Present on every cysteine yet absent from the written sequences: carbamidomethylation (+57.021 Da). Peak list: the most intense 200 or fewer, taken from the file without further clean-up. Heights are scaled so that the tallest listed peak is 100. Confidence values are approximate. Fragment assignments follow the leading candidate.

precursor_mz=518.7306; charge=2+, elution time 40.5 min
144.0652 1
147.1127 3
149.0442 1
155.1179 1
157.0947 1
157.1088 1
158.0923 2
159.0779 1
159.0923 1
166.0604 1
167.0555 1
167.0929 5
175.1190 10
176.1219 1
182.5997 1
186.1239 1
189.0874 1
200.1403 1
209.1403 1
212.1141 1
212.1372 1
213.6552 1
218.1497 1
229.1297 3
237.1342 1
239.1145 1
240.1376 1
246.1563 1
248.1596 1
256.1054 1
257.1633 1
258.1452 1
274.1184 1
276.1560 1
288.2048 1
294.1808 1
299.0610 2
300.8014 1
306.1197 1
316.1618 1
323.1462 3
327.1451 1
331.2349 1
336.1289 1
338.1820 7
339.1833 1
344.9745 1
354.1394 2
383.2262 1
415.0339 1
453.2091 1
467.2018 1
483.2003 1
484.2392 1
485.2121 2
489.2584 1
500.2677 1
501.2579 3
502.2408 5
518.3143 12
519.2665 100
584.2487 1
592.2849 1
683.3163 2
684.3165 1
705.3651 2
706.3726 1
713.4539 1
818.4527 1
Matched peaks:
175.1190,y1 +R
338.1820,y2 +Y
683.3163,y5 +VMD
354.1394,b3 +DTH
453.2091,b4 +V
584.2487,b5 +M
157.1088,y1-H2O
158.0923,y1-NH3
336.1289,b3-H2O
189.0874,a2
483.2003,int(HVMD)
176.1219,y1 M+1
339.1833,y2 M+1
684.3165,y5 M+1
Peptide matches:
* DTHVMDYR, 99%
Mods: none | Molecular formula: C43H65N13O15S | Theoretical neutral mass: 1035.4444 Da | Stretches of unproven order: D1-H3

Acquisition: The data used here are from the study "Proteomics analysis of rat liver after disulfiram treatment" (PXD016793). This sample is of Rattus norvegicus origin. Conditions of this sample: strain: Sprague-Dawley; material: liver; treatment: none (standard diet alone); dose: 0 mg/kg body weight; medium: standard diet; time: 12 weeks. The digestion used trypsin. These are HCD spectra acquired on Q Exactive.